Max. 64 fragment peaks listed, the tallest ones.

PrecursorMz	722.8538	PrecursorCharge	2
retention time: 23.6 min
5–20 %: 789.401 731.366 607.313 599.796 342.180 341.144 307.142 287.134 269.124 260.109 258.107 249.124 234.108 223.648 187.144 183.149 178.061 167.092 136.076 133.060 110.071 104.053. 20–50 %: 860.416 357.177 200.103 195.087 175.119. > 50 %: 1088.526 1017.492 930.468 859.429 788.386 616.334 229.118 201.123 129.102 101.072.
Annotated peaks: 101.072 = immonium Q | 175.119 = y1 | 200.103 = int QA | 201.123 = a2 | 229.118 = b2 | 258.107 = int EQ | 269.124 = int QAS-H2O | 287.134 = int QAS | 357.177 = b3 | 599.796 = y12-H2O 2+ | 616.334 = y5 | 731.366 = y6 | 788.386 = y7 | 859.429 = y8 | 930.468 = y9 | 1017.492 = y10 | 1088.526 = y11
Best hit: VEQASAAGDAEQLR
Chance of being right: 0.99
Could also be: nothing close
Molecular formula: C58H97N19O24
Theoretical neutral mass: 1443.6954 Da
Backbone bonds with an ion: 9 of 13
Taxon: Myxococcus xanthus
Observed mass: 1443.693 Da
Order not shown by the fragments: V1-E2, A10-L13

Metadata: Sample origin: Myxococcus xanthus DK 1622. Conditions of this sample: strain: DK1622 derivative. The digestion used trypsin. Instrument: Q Exactive.